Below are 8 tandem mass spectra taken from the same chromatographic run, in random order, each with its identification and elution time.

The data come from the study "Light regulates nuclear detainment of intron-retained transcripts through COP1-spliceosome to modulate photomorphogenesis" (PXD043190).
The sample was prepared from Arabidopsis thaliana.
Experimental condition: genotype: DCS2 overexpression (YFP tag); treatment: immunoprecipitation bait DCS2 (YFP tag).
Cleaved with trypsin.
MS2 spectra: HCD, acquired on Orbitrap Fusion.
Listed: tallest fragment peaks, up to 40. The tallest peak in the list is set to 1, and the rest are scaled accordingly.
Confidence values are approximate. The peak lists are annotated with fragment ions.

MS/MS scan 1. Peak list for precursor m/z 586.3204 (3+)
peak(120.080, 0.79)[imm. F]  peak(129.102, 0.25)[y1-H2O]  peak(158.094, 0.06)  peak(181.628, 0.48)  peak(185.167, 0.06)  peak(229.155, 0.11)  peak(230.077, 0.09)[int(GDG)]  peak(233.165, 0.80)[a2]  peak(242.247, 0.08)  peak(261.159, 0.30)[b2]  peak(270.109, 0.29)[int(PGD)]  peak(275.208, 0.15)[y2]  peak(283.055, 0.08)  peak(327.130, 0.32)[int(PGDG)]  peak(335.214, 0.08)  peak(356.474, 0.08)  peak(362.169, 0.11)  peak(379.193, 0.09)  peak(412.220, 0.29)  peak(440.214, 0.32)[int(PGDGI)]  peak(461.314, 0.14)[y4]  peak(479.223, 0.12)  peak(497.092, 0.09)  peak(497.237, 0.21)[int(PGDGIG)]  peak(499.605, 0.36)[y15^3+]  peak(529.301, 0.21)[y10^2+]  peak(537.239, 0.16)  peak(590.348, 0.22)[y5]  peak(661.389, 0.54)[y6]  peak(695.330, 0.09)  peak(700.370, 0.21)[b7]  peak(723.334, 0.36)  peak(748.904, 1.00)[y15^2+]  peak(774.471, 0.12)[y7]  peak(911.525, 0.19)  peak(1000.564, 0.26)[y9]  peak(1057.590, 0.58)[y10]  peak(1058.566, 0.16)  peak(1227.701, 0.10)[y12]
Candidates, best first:
* LFPGDGIGPEIAESVKK (99%)
Retention time: 85.9 min

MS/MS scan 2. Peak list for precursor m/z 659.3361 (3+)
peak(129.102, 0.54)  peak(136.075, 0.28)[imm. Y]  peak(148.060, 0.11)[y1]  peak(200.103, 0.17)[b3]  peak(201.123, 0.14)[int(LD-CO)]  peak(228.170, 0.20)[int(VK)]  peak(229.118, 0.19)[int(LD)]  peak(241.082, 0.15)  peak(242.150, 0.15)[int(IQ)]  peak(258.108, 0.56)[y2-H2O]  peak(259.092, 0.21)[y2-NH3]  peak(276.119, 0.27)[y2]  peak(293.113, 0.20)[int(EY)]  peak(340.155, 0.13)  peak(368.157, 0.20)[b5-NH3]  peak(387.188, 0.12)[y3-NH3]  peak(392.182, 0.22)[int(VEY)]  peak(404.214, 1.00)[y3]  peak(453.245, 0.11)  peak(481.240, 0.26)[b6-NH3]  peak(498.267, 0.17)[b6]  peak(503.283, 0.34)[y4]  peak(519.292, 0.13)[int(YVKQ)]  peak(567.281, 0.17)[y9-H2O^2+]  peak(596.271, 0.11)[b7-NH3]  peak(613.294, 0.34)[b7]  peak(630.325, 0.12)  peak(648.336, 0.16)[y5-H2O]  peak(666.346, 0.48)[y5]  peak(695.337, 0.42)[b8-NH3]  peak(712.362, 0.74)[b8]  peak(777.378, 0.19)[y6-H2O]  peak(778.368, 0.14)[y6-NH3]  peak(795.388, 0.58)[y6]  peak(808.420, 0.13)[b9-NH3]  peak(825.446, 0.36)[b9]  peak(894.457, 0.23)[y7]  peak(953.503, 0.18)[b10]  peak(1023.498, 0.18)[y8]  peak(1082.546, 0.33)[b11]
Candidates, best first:
* AGAANLDVIQEVEYVKQE (99%)
Retention time: 95.3 min

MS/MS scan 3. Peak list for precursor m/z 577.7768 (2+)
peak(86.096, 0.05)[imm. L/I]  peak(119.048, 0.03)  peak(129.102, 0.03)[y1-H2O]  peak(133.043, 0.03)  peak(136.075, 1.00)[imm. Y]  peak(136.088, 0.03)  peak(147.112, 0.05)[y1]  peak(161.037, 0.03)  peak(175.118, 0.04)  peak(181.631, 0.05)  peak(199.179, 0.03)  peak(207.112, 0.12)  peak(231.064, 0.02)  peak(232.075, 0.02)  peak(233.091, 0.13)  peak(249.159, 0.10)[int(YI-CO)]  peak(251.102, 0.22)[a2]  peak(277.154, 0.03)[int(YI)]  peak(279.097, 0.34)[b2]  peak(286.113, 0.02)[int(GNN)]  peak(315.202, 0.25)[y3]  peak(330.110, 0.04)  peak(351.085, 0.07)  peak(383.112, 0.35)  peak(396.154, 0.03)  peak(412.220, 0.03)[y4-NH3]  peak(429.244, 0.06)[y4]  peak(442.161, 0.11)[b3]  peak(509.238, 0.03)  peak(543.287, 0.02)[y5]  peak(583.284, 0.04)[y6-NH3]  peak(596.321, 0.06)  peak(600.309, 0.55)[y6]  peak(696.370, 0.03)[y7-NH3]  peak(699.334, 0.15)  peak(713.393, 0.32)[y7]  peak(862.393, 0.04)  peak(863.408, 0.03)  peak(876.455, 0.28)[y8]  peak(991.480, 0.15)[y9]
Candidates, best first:
* YDYIGNNPAK (99%)
Retention time: 36.8 min

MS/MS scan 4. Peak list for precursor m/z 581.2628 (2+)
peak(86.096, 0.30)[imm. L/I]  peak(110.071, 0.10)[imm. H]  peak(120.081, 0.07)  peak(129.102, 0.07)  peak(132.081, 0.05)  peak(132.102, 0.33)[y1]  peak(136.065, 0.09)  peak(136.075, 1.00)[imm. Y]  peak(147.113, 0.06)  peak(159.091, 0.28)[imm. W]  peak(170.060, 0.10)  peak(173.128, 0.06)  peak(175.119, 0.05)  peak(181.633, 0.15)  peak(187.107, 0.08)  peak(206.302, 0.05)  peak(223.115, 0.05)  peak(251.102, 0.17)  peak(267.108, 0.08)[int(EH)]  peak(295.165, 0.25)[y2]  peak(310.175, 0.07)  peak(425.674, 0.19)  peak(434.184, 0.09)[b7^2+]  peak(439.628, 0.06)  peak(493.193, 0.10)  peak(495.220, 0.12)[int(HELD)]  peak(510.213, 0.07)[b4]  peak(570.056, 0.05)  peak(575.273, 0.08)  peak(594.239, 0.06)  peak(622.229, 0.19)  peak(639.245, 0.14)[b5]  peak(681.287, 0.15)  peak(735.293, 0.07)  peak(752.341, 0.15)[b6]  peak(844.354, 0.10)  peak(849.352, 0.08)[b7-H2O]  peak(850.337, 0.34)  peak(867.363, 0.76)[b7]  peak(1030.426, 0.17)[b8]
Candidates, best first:
* WGEHELDYL (99%)
Retention time: 83.3 min

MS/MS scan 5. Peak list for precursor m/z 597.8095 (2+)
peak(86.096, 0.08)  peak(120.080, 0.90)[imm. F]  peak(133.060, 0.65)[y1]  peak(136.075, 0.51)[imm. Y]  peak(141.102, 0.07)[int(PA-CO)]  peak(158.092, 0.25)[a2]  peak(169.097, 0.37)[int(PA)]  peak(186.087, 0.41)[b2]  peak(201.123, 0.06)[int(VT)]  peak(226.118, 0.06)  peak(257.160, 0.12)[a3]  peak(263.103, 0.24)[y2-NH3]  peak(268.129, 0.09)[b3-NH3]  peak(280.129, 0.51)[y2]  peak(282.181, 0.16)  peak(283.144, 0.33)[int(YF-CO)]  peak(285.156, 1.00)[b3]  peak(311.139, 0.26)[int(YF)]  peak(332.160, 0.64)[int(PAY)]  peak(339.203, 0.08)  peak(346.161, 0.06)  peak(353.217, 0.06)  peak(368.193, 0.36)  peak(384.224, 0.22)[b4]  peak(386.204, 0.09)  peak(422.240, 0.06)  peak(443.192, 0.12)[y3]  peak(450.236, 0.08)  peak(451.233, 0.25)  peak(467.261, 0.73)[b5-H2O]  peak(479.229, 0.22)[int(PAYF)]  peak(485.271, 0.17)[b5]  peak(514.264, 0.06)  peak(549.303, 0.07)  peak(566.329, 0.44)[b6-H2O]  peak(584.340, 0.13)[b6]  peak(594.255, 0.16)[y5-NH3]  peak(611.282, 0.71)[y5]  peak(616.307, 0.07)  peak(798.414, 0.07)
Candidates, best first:
* NAVVTVPAYFN (99%)
Retention time: 92.3 min

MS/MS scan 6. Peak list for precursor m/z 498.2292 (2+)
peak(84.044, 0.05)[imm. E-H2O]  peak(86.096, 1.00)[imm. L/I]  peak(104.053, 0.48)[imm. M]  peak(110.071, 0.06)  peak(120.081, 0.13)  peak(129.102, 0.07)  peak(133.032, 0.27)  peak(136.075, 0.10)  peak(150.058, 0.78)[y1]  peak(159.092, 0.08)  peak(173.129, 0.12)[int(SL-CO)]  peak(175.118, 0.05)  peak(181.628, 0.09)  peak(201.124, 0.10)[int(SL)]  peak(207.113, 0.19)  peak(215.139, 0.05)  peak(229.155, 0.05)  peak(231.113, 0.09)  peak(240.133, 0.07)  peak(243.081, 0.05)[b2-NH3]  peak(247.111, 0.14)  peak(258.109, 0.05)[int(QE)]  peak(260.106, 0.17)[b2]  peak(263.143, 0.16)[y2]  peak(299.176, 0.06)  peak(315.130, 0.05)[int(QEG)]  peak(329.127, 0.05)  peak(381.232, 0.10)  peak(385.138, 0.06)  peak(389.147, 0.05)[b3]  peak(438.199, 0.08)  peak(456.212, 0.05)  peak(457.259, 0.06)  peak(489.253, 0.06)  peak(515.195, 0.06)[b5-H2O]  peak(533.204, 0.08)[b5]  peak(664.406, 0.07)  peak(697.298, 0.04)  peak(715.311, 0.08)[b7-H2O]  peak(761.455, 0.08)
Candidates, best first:
* MQEGSLSLM (99%)
Retention time: 78.4 min

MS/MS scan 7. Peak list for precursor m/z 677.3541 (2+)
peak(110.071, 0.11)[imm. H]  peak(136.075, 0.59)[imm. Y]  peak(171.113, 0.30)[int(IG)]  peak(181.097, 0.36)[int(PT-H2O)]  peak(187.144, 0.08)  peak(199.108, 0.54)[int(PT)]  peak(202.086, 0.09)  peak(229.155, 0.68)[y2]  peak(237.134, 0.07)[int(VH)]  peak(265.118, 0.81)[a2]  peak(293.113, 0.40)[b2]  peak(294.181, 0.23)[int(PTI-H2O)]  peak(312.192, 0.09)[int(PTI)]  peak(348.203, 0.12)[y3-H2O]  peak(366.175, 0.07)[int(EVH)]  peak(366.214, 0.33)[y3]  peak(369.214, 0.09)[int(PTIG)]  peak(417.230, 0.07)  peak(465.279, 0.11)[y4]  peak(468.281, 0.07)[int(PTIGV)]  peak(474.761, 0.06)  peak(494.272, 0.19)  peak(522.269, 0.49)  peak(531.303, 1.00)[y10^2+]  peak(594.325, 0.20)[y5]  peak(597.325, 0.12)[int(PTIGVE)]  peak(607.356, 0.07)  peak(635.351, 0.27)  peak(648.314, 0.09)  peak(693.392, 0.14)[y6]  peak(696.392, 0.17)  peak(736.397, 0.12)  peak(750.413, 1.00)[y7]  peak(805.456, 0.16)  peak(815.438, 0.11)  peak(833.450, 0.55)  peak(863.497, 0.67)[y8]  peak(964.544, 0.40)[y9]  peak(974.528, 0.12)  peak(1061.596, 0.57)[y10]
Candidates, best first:
* YEPTIGVEVHPL (99%)
Retention time: 85.0 min

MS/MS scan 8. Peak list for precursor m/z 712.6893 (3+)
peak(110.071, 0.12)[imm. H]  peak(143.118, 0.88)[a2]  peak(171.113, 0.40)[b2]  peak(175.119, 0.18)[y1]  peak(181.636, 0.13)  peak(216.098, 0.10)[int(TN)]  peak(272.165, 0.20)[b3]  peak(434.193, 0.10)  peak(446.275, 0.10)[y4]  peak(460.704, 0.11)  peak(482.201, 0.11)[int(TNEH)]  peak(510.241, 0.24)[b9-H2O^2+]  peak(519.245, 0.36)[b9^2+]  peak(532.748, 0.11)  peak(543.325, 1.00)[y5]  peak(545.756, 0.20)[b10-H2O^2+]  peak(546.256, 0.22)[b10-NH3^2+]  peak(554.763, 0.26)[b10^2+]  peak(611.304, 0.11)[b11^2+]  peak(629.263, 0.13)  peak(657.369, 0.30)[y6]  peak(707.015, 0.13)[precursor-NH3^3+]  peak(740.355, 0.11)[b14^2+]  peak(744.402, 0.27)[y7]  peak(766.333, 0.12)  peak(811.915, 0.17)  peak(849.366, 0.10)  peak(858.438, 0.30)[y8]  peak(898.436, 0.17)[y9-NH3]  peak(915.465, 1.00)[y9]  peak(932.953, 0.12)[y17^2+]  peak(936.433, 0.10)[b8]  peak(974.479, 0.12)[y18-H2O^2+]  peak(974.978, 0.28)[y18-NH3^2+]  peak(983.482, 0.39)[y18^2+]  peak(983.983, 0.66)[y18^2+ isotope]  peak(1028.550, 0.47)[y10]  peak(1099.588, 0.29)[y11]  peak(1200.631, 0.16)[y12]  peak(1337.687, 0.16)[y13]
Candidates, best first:
* AVTNEHFHTALGNSNPSALR (99%)
Retention time: 47.1 min